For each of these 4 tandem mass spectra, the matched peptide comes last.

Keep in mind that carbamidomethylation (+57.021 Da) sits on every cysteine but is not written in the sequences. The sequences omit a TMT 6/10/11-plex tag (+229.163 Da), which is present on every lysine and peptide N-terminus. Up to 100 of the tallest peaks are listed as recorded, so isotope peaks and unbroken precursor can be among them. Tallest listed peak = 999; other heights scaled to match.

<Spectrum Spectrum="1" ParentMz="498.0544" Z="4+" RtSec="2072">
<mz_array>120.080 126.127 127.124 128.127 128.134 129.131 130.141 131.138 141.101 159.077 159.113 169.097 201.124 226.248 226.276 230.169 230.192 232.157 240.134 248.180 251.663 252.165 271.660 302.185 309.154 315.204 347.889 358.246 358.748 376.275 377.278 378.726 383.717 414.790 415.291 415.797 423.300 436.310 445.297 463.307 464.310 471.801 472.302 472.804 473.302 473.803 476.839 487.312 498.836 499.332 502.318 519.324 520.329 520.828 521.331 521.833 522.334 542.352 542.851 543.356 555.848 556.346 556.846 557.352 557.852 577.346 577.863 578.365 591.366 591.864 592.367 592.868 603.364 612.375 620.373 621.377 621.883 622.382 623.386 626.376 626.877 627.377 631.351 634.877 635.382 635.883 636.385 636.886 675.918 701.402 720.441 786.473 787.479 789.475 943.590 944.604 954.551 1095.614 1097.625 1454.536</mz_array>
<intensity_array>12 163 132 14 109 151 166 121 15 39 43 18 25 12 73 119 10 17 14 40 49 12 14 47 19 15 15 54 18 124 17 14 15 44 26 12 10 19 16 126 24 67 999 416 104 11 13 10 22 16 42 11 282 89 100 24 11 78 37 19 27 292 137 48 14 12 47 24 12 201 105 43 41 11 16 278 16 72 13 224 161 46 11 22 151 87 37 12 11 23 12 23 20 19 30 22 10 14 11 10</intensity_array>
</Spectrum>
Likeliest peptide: QKLDPAASVTGSK
Est. probability: 0.99
Also possible: none
Explained intensity: 84%; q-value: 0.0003; Taxon: Homo sapiens
Fragment annotation: 376.275: y1 +K, 463.307: y2 +S, 232.157: y2++, 520.329: y3 +G, 621.377: y4 +T, 720.441: y5 +V, 358.246: b2++ +QK, 414.790: b3++ +L, 943.590: b4 +D, 472.302: b4++, 556.346: b6++ +PA, 591.864: b7++ +A, 635.382: b8++ +S, 445.297: y2-H2O, 502.318: y3-H2O, 251.663: y3-H2O++, 603.364: y4-H2O, 302.185: y4-H2O++, 626.376: b8-H2O++, 141.101: PA-CO internal, 159.077: AS internal, 169.097: PA internal, 201.124: VT internal, 240.134: PAA internal, 230.169: cleaved tag, 126.127: reporter, 127.124: reporter, 128.127: reporter, 128.134: reporter, 129.131: reporter, 130.141: reporter, 131.138: reporter, 252.165: y3-H2O++ isotope, 358.748: b2++ isotope, 377.278: y1 isotope, 415.291: b3++ isotope, 464.310: y2 isotope, 472.804: b4++ isotope, 473.302: b4++ 2nd isotope, 473.803: b4++ 3rd isotope, 521.331: y3 isotope, 522.334: y3 2nd isotope, 556.846: b6++ isotope, 557.352: b6++ 2nd isotope, 557.852: b6++ 3rd isotope, 592.367: b7++ isotope, 592.868: b7++ 2nd isotope, 622.382: y4 isotope, 623.386: y4 2nd isotope, 626.877: b8-H2O++ isotope, 627.377: b8-H2O++ 2nd isotope, 635.883: b8++ isotope, 636.385: b8++ 2nd isotope, 636.886: b8++ 3rd isotope

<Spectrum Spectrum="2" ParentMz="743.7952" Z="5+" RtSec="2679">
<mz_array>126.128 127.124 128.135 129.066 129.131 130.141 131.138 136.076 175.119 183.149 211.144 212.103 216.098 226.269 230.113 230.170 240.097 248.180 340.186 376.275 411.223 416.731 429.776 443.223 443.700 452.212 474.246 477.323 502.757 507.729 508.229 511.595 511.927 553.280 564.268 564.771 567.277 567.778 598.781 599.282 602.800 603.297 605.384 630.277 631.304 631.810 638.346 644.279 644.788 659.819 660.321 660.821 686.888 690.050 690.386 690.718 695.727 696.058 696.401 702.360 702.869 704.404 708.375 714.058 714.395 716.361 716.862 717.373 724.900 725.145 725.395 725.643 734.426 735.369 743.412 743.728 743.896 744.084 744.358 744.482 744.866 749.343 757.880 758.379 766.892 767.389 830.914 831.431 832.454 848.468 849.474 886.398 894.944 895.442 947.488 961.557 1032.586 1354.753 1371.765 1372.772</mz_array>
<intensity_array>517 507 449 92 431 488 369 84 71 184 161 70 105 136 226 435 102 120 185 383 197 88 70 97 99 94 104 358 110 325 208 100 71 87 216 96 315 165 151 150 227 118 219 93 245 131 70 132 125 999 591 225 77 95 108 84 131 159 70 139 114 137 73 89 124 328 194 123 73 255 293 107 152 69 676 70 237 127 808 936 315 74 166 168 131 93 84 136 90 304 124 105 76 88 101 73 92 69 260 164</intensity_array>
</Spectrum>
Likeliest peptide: HTHVQDGEAGGITQQIGATNVPLEAINEQTK
Est. probability: 0.99
Also possible: none
Explained intensity: 60%; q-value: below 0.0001; Taxon: Homo sapiens
Fragment annotation: 376.275: y1 +K, 477.323: y2 +T, 605.384: y3 +Q, 734.426: y4 +E, 848.468: y5 +N, 961.557: y6 +I, 1032.586: y7 +A, 1371.765: y10 +PLE, 704.404: b4, 832.454: b5 +Q, 416.731: b5++, 947.488: b6 +D, 474.246: b6++, 502.757: b7++ +G, 567.277: b8++ +E, 602.800: b9++ +A, 631.304: b10++ +G, 659.819: b11++ +G, 716.361: b12++ +I, 766.892: b13++ +T, 511.595: b13+++, 830.914: b14++ +Q, 894.944: b15++ +Q, 831.431: y5-NH3, 1354.753: y10-NH3, 757.880: b13-H2O++, 129.066: AG internal, 183.149: PL-CO internal, 211.144: PL internal, 212.103: TQ-H2O internal, 216.098: TN internal, 230.113: TQ internal, 340.186: PLE internal, 411.223: PLEA internal, 638.346: PLEAIN internal, 230.170: cleaved tag, 126.128: reporter, 127.124: reporter, 128.135: reporter, 129.131: reporter, 130.141: reporter, 131.138: reporter, 511.927: b13+++ isotope, 567.778: b8++ isotope, 603.297: b9++ isotope, 631.810: b10++ isotope, 660.321: b11++ isotope, 660.821: b11++ 2nd isotope, 716.862: b12++ isotope, 758.379: b13-H2O++ isotope, 767.389: b13++ isotope, 849.474: y5 isotope, 895.442: b15++ isotope, 1372.772: y10 isotope

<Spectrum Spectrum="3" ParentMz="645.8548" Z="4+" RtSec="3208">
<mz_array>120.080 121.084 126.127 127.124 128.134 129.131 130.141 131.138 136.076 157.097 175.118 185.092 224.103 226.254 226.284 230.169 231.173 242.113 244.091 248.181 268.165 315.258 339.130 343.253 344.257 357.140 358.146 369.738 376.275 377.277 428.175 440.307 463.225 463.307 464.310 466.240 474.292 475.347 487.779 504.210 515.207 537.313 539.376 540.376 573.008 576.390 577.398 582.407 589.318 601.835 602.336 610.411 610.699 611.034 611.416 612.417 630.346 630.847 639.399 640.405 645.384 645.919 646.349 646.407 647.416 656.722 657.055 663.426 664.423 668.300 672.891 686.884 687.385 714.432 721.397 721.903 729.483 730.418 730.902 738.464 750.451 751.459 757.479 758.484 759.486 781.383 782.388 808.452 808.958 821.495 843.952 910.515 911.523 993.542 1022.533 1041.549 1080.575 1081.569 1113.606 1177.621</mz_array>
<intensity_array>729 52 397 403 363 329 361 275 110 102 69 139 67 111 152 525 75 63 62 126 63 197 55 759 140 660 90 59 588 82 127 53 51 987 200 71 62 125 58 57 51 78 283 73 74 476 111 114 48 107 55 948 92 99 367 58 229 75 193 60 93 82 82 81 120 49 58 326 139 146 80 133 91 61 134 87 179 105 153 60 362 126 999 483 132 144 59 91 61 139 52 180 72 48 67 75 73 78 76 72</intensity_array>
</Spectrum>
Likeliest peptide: EKEEVEGISVGAILSDYQR
Est. probability: 0.90
Also possible: none
Explained intensity: 25%; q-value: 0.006; Taxon: Homo sapiens
Fragment annotation: 175.118: y1 +R, 466.240: y3 +YQ, 668.300: y5 +SD, 781.383: y6 +L, 1022.533: y9 +GAI, 487.779: b4++, 537.313: b5++ +V, 601.835: b6++ +E, 630.346: b7++ +G, 686.884: b8++ +I, 808.452: b11++ +SVG, 721.397: b9-H2O++, 136.076: imm. Y, 230.169: cleaved tag, 126.127: reporter, 127.124: reporter, 128.134: reporter, 129.131: reporter, 130.141: reporter, 131.138: reporter, 231.173: cleaved tag isotope, 602.336: b6++ isotope, 630.847: b7++ isotope, 687.385: b8++ isotope, 721.903: b9-H2O++ isotope, 782.388: y6 isotope, 808.958: b11++ isotope

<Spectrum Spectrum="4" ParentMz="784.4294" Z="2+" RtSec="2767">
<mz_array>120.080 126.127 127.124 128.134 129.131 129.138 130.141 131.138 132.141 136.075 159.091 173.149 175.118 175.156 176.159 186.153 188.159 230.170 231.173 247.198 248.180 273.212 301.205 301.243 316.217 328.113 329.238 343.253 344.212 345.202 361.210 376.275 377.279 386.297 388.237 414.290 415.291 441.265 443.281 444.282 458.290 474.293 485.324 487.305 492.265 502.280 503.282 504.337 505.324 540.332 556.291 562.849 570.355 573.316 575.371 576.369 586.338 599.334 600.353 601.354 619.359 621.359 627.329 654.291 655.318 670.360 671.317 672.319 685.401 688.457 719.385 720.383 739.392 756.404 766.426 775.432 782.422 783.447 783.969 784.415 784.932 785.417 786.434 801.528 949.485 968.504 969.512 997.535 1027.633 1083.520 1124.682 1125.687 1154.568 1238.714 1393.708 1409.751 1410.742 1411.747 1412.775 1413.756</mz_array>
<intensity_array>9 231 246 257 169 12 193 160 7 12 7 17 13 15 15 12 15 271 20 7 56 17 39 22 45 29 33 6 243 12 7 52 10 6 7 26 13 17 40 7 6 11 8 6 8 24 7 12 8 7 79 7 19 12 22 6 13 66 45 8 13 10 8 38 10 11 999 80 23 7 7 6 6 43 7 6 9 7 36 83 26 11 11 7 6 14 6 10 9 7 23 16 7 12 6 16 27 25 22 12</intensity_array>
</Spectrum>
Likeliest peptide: AIADWYNEK
Est. probability: 0.90
Also possible: none
Explained intensity: 42%; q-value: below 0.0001; Taxon: Homo sapiens
Fragment annotation: 376.275: y1 +K, 619.359: y3 +NE, 782.422: y4 +Y, 968.504: y5 +W, 1083.520: y6 +D, 1154.568: y7 +A, 301.205: b1 +A, 414.290: b2 +I, 485.324: b3 +A, 600.353: b4 +D, 786.434: b5 +W, 487.305: y2-H2O, 273.212: a1, 386.297: a2, 136.075: imm. Y, 159.091: imm. W, 230.170: cleaved tag, 126.127: reporter, 127.124: reporter, 128.134: reporter, 129.131: reporter, 129.138: reporter, 130.141: reporter, 131.138: reporter, 132.141: reporter isotope, 231.173: cleaved tag isotope, 377.279: y1 isotope, 415.291: b2 isotope, 601.354: b4 isotope, 969.512: y5 isotope

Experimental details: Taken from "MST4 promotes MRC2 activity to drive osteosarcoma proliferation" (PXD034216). Taxonomy: Homo sapiens. Sample details: strain: SaOS-2; material: osteosarcoma cells; tmt mix: MST4 overexpression and empty vector control, three replicates each. Protease: trypsin. The mass spectrometer used was Orbitrap Fusion, with HCD as the fragmentation method.